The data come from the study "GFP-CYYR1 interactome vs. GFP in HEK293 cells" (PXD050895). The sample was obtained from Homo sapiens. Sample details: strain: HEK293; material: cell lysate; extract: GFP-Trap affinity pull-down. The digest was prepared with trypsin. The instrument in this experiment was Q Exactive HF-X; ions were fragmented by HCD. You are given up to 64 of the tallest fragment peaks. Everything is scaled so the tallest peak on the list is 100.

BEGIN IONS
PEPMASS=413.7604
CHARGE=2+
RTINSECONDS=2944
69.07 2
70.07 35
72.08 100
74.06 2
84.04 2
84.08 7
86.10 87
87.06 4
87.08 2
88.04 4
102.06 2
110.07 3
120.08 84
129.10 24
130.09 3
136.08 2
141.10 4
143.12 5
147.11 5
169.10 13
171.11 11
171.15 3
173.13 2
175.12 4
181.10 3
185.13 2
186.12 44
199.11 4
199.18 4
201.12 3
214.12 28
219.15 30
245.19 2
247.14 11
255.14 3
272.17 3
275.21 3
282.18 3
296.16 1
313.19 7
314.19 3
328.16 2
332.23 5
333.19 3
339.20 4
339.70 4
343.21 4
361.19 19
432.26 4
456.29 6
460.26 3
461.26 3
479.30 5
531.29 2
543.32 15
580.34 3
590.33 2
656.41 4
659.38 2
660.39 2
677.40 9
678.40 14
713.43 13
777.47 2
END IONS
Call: IGLSLAPR
Confidence in the match: 0.99
Lower-ranked matches: none found
Modifications: none | Formula: C37H67N11O10 | Calculated monoisotopic mass: 825.5072 Da | Error: -1.2 ppm | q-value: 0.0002 | Species: Homo sapiens | Residues whose order the peaks leave open: none
Ions assigned: y1 = 175.12, y2 = 272.17, y3 = 343.21, y4 = 456.29, y5 = 543.32, y6 = 656.41, y7 = 713.43, b2 = 171.11, y2-NH3 = 255.14, a2 = 143.12, int(LAP) = 282.18, P immonium = 70.07, L/I immonium = 86.10
Apparently also in the isolation window: FVNVVPTFGKK [z=3] - y1 = 147.11, b2 = 247.14, y2 = 275.21, y3 = 332.23, b3 = 361.19, b4 = 460.26, y4 = 479.30, y5 = 580.34, y6 = 677.40